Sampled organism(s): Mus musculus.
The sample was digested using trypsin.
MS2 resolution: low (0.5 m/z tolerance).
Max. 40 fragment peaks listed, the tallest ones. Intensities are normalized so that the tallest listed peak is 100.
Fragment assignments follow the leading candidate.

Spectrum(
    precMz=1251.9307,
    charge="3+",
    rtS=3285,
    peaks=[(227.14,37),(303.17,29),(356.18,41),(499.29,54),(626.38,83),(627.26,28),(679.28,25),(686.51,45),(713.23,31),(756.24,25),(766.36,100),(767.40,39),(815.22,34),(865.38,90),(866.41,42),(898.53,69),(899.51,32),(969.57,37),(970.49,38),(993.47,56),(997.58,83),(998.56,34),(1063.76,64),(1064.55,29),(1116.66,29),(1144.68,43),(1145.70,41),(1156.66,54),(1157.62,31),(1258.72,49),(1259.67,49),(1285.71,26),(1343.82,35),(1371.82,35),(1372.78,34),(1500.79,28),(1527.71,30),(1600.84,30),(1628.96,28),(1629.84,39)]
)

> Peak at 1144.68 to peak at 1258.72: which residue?
The peaks are 114.04 apart, matching asparagine (N) with residue mass 114.04.

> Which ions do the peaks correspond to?
  303.17 y2
  679.28 y5
  766.36 y6
  865.38 y7
  993.47 y8
  1156.66 y9
  1285.71 y10
  1527.71 y12
  1063.76 y18++
  626.38 b6
  898.53 b9
  997.58 b10
  499.29 b10++
  1144.68 b11
  1258.72 b12
  1371.82 b13
  686.51 b13++
  1628.96 b15
  815.22 b15++
  1116.66 a11
  1600.84 a15
  627.26 b6 iso1
  767.40 y6 iso1
  866.41 y7 iso1
  899.51 b9 iso1
  998.56 b10 iso1
  1157.62 y9 iso1
  1372.78 b13 iso1

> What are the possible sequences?
- RLLGADSANVFNIQEPEETAANQEYKVSSC(+57.02)EQR (firm)

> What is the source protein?
Ig-like domain-containing protein (Q8C306), residues 110 to 142 (shared; other genes: 1).

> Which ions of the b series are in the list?
b6, b9, b10, b11, b12, b13 and b15.

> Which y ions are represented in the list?
y2, y5, y6, y7, y8, y9, y10, y12 and y18.

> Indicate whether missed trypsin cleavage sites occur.
The sequence shows 2: after R1 and K26.